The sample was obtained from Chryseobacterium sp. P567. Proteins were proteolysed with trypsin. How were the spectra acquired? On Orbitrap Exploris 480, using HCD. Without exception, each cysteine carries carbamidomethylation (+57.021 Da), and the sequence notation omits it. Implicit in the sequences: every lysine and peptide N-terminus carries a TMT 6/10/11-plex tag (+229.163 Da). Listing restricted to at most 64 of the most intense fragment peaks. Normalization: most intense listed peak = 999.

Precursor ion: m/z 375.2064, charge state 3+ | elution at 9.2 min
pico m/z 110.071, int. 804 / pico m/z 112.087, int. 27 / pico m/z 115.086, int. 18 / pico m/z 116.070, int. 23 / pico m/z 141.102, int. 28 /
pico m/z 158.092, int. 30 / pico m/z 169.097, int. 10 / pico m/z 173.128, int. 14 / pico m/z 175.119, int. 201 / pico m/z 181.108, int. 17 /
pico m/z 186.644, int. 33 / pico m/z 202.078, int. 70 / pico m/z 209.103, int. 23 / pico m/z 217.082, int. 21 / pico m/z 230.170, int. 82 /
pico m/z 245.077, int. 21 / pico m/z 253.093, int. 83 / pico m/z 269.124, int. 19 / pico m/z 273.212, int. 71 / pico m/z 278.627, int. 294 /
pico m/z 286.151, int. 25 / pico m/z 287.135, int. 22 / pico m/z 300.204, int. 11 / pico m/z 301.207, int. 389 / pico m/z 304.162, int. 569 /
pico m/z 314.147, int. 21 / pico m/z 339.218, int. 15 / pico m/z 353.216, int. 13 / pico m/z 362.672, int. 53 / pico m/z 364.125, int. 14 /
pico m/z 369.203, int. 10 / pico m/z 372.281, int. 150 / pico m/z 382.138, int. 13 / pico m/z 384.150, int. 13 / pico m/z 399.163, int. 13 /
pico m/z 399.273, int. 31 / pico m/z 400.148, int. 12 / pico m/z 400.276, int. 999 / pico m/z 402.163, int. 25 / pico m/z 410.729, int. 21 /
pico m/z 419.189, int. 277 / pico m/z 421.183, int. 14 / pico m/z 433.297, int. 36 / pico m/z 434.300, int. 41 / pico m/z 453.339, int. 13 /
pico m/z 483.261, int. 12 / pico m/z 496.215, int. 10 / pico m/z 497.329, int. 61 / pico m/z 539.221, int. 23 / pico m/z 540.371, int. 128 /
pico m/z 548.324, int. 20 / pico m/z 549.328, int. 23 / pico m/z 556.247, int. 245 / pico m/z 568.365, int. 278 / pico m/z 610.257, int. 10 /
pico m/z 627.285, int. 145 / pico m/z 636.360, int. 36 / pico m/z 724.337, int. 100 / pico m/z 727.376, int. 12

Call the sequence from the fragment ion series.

The precursor is at m/z 375.2064, its charge is 3+, and its neutral mass is 1122.597 Da.

y fragments, read from the C-terminus, starting with one water and one proton (19.018):
y1 175.119: +156.101 = R
y2 304.162: +129.043 = E
y3 419.189: +115.027 = D
y4 556.247: +137.058 = H
y5 627.285: +71.038 = A
y6 724.337: +97.052 = P
End of the y ladder to MH+: 399.27 = possibly A + V, or G + L/I, after taking off the terminal +229.16

b ions read from the N-terminal end; the starting point is a proton (1.007):
b1 301.207: +300.200 = A with the terminal +229.16
b2 400.276: +99.069 = V
b3 497.329: +97.053 = P
b4 568.365: +71.036 = A

AVPAHDER, calculated mass 1122.598 Da, is the peptide that was matched.

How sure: 0.99
Fragment assignments: y1 +R 175.119, y2 +E 304.162, y3 +D 419.189, y4 +H 556.247, y4++ 278.627, y5 +A 627.285, y5++ 314.147, y6 +P 724.337, y6++ 362.672, b1 +A 301.207, b2 +V 400.276, b3 +P 497.329, b4 +A 568.365, b5++ +H 353.216, b6++ +D 410.729, y1-NH3 158.092, y2-H2O 286.151, y2-NH3 287.135, y3-NH3 402.163, y4-NH3 539.221, y5-NH3 610.257, a1 273.212, a2 372.281, a4 540.371, prec-H2O+++ 369.203, internal-PA-CO 141.102, internal-PA 169.097, internal-AH-CO 181.108, internal-AH 209.103, internal-DE-CO 217.082, internal-DE 245.077, internal-HD 253.093, internal-HDE-H2O 364.125, internal-HDE 382.138, internal-PAHD 421.183, Imm-H 110.071, Imm-R-NH3 112.087, whole tag 230.170